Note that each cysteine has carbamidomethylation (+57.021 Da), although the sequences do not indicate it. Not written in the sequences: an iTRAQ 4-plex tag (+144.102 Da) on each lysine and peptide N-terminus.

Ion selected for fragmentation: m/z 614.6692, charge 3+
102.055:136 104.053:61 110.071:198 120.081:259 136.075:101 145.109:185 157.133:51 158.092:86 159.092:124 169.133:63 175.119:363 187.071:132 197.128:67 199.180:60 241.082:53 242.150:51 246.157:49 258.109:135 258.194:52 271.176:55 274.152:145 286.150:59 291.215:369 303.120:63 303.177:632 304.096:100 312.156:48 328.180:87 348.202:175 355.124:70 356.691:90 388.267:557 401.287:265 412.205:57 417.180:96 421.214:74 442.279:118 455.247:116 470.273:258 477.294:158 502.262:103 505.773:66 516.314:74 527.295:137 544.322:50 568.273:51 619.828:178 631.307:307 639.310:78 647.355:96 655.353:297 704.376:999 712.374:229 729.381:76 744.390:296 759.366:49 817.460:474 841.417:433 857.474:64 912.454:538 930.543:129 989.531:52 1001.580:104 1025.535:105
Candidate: EPVGQGEALLGMDLLR, probability 99%
Monoisotopic mass: 1840.9839 Da
Share of listed intensity explained: 55%
Bond coverage: 13 of 15
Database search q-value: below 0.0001
Species: Mus musculus
Observed mass: 1840.986 Da
Stretches of unproven order: P2-V3
Marked peaks: 704.376 -> y6 | 912.454 -> b8 | 817.460 -> y7 | 841.417 -> b7 | 175.119 -> y1 | 655.353 -> b5 | 401.287 -> y3 | 470.273 -> b3 | 712.374 -> b6 | 145.109 -> whole tag | 274.152 -> b1 | 527.295 -> b4 | 102.055 -> imm. E | 258.109 -> int GEA | 187.071 -> int GE | 930.543 -> y8 | 442.279 -> a3 | 1025.535 -> b9 | 1001.580 -> y9 | 304.096 -> int GMD | 647.355 -> y5 | 417.180 -> int LGMD | 158.092 -> y1-NH3 | 516.314 -> y4 | 197.128 -> int PV | 169.133 -> int PV-CO | 104.053 -> imm. M | 271.176 -> y2-NH3 | 568.273 -> int PVGQGE | 246.157 -> a1

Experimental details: Source species: Mus musculus. The proteins had been digested by trypsin. The instrument was Q Exactive.